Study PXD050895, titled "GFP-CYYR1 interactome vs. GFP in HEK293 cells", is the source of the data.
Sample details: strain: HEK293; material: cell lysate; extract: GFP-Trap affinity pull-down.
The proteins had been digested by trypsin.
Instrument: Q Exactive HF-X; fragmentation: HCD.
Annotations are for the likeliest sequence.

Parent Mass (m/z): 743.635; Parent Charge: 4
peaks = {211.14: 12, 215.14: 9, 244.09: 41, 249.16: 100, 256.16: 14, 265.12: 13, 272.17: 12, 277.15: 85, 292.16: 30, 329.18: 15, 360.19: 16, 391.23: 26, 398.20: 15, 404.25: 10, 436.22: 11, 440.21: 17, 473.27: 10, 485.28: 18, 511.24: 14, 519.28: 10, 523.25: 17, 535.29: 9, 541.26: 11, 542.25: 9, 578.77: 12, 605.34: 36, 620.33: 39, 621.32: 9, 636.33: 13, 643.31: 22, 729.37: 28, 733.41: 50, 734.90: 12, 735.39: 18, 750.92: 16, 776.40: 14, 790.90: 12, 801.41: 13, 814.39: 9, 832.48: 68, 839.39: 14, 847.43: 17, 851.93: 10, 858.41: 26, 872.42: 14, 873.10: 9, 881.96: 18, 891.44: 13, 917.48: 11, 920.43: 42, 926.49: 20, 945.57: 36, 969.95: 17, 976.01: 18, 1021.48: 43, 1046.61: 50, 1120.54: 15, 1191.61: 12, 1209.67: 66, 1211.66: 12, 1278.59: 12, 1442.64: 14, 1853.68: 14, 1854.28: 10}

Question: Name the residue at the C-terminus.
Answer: That is lysine (K).

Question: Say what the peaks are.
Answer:
- 436.22: y4
- 535.29: y5
- 729.37: y7
- 858.41: y8
- 1021.48: y9
- 511.24: y9^2+
- 1120.54: y10
- 1191.61: y11
- 1278.59: y12
- 801.41: y15^2+
- 851.93: y16^2+
- 244.09: b3
- 542.25: b6
- 578.77: b11^2+
- 790.90: b15^2+
- 847.43: b16^2+
- 926.49: b18^2+
- 976.01: b19^2+
- 881.96: b17-H2O^2+
- 917.48: b18-H2O^2+

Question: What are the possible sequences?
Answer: {"GADINAPDKHHITPLLSAVYEGHVSCVK": 0.99}
Likely interfering peptide: YLYTLVITDKEK (2+), giving b2 277.15, y3 404.25, b3 440.21, b4 541.26, y10 1209.67